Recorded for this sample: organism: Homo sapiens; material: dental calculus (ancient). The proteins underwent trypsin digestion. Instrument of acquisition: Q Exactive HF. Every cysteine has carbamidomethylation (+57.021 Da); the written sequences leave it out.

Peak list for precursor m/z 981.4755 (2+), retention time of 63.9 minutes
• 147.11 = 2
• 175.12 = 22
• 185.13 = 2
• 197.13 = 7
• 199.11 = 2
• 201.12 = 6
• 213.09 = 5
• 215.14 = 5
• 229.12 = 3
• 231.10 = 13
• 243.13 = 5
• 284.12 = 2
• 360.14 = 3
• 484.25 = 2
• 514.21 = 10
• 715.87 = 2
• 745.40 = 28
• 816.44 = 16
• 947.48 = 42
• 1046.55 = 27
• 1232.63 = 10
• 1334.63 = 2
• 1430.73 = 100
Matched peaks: 175.12 = y1, 745.40 = y7, 816.44 = y8, 947.48 = y9, 1046.55 = y10, 1232.63 = y11, 1430.73 = y13, 715.87 = y13^2, 231.10 = b2, 360.14 = b3, 213.09 = b2-H2O, 514.21 = b5-H2O, 199.11 = int(PT), 484.25 = int(PTWV)
ID: TEETAPTWVMAPMVATAR, probability 99%
Mods: none | Chemical formula: C85H136N22O27S2 | Calculated mass: 1960.9387 Da | Precursor error: -1.1 ppm | Share of listed intensity explained: 89% | Measured neutral mass: 1960.936 Da | Residues whose order the peaks leave open: T1-E2, T4-A5, P6-T7, P12-A17